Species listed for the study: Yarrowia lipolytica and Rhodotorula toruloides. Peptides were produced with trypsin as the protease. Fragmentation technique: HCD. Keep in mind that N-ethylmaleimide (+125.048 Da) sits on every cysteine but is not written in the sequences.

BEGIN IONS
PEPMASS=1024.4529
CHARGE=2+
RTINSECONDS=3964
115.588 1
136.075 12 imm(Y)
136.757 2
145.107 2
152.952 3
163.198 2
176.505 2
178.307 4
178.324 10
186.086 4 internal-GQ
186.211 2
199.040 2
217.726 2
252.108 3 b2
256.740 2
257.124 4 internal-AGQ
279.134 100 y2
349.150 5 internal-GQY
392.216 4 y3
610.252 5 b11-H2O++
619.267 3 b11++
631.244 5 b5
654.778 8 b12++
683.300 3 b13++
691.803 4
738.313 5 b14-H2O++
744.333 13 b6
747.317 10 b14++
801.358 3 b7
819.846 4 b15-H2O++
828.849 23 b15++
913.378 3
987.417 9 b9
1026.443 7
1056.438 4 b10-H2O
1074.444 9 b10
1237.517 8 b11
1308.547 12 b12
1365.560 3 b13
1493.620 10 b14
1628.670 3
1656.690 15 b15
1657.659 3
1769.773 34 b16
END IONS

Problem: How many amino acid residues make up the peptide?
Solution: 18 residues long.

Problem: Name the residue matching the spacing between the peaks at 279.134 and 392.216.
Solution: Observed difference: 113.082. Matching residue: leucine or isoleucine (L/I). Residue mass: 113.084.

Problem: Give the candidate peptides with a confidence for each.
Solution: {"NHDTYIGGESYAGQYIPY": "near certain, 99%"}

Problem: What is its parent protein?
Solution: Pheromone-processing carboxypeptidase KEX1 (Rt10032_c19g6174, A0A511KP58, Rhodotorula toruloides), residues 202 to 219; the same sequence is also encoded elsewhere (other genes: 2).

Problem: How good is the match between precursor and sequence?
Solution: We calculate m/z 1024.4552, so the error is -2.3 ppm.

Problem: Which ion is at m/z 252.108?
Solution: m/z 252.108 is labelled b2, which refers to the first 2 residues (NH), charge 1+.

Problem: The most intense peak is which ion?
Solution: At m/z 279.134 the ion is y2, which denotes the last 2 residues (PY), charge 1+.